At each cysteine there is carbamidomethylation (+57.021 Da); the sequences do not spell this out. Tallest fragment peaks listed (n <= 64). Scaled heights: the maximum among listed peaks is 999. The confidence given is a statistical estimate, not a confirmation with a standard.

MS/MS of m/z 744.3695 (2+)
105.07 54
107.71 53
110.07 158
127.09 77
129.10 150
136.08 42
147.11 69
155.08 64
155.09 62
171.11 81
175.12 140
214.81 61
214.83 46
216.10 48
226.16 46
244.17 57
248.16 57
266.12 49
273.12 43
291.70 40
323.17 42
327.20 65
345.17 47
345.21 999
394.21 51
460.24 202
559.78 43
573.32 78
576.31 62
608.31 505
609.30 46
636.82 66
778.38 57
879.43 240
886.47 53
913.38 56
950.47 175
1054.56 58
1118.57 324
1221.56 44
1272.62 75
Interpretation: SQGPPAATNSALM[+15.9949]AR
Assignment confidence: 99%
PTMs: oxidation on M13; Chemical formula: C60H102N20O22S; Precursor mass error: +3.1 ppm; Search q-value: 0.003; From protein: CREG-like beta-barrel domain-containing protein (100115369, A0A7M7LUG3); Location: 23-37; Organism: Nasonia vitripennis
Matched peaks: 175.12 y1, 216.10 b2, 273.12 b3, 559.78 y11²⁺, 576.31 y12-CH4SO²⁺, 608.31 y12²⁺, 609.30 b7, 636.82 y13²⁺, 778.38 y7, 879.43 y8, 886.47 y9-CH4SO, 950.47 y9, 1054.56 y11-CH4SO, 1118.57 y11, 1272.62 y13

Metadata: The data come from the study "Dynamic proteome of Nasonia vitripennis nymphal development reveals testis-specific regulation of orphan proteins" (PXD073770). The sample is from Nasonia vitripennis. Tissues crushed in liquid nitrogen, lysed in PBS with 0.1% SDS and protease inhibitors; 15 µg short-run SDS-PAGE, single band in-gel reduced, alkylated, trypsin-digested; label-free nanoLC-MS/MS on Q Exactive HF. Digest: trypsin. Acquired on Q Exactive HF.